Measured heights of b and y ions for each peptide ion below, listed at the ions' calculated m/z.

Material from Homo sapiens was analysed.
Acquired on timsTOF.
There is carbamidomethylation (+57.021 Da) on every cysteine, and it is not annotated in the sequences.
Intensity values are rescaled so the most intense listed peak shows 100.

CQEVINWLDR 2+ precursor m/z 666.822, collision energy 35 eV
289.096(100) (b2)
290.146(54) (y2)
403.230(59) (y3)
418.139(24) (b3)
517.208(48) (b4)
589.309(52) (y4)
630.292(86) (b5)
703.352(31) (y5)
816.436(20) (y6)
915.505(9) (y7)
1044.547(60) (y8)

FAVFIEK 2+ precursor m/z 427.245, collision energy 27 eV
276.155(99) (y2)
318.181(95) (b3)
389.239(62) (y3)
536.308(73) (y4)
635.376(79) (y5)
706.413(100) (y6)

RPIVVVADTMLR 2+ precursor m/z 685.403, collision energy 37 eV
367.245(37) (b3)
520.291(100) (y4)
635.318(11) (y5)
664.450(51) (b6)
805.424(82) (y7)
850.515(11) (b8)
1116.645(77) (y10)
1195.687(43) (b11)

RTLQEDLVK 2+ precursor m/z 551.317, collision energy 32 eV
371.240(100) (b3)
628.341(19) (b5)
743.368(55) (b6)
844.477(32) (y7)
856.452(31) (b7)
945.525(31) (y8)
955.521(32) (b8)

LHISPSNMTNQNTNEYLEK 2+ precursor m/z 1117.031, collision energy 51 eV
251.150(35) (b2)
364.234(100) (b3)
389.239(29) (y3)
451.266(37) (b4)
552.303(40) (y4)
681.345(33) (y5)
749.394(14) (b7)
795.388(32) (y6)
880.435(26) (b8)
981.482(29) (b9)
1010.479(23) (y8)
1095.525(20) (b10)
1138.537(39) (y9)
1252.580(11) (y10)
1353.628(10) (y11)
1438.674(18) (b13)
1484.669(23) (y12)

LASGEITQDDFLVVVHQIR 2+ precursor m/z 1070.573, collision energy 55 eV
458.225(97) (b5)
553.320(31) (y4)
571.309(84) (b6)
652.389(81) (y5)
672.356(34) (b7)
751.457(78) (y6)
800.415(49) (b8)
850.526(100) (y7)
963.610(71) (y8)
1030.469(44) (b10)
1177.537(37) (b11)
1225.705(56) (y10)
1340.732(13) (y11)